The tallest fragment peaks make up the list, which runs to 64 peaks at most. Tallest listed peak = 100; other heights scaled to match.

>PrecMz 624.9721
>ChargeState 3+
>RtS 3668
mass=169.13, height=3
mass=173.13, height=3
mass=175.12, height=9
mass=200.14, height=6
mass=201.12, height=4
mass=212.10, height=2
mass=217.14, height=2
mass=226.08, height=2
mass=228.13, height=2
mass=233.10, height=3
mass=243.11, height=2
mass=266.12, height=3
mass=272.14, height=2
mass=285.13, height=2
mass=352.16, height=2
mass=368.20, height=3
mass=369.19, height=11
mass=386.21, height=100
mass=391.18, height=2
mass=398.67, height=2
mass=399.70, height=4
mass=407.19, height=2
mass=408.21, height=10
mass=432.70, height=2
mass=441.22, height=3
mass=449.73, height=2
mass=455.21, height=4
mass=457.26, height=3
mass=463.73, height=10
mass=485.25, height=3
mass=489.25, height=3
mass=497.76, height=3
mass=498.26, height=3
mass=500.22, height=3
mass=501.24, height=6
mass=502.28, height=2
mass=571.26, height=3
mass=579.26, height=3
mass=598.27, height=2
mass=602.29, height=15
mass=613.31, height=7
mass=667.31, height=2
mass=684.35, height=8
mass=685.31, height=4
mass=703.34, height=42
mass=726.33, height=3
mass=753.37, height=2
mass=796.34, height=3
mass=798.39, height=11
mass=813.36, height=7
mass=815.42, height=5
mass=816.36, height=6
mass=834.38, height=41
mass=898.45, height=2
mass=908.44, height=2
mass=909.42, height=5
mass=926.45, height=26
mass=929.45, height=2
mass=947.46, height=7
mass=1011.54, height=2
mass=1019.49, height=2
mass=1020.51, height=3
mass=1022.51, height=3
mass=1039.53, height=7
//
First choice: LSFHQANQLMTTDPNR
Posterior probability: 99%
Next best: none
Mods: none | Molecular formula: C79H125N25O26S | Calculated mass: 1871.8948 Da | Error: -0.2 ppm | Bond coverage: 12 of 15 | Observed mass: 1871.894 Da | Residues whose order the peaks leave open: L1-S2, F3-H4, P14-N15
Peak labels:
- 175.12: y1
- 386.21: y3
- 501.24: y4
- 602.29: y5
- 703.34: y6
- 834.38: y7
- 947.46: y8
- 201.12: b2
- 485.25: b4
- 613.31: b5
- 684.35: b6
- 798.39: b7
- 399.70: b7^2+
- 926.45: b8
- 463.73: b8^2+
- 1039.53: b9
- 272.14: y2-17
- 368.20: y3-18
- 369.19: y3-17
- 816.36: y7-18
- 929.45: y8-18
- 667.31: b6-17
- 391.18: b7-17^2+
- 908.44: b8-18
- 909.42: b8-17
- 455.21: b8-17^2+
- 1022.51: b9-17
- 173.13: a2
- 457.26: a4
- 898.45: a8
- 1011.54: a9
- 212.10: int(PN)
- 233.10: int(MT)
- 243.11: int(NQ)
- 266.12: int(HQ)
- 285.13: int(FH)
- 500.22: int(SFHQ)

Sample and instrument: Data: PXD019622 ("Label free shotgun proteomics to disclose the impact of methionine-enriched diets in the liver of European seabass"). Origin (species): Dicentrarchus labrax. Experimental condition: material: liver; time: 85 days of feeding. Enzyme: trypsin. The instrument in this experiment was Q Exactive.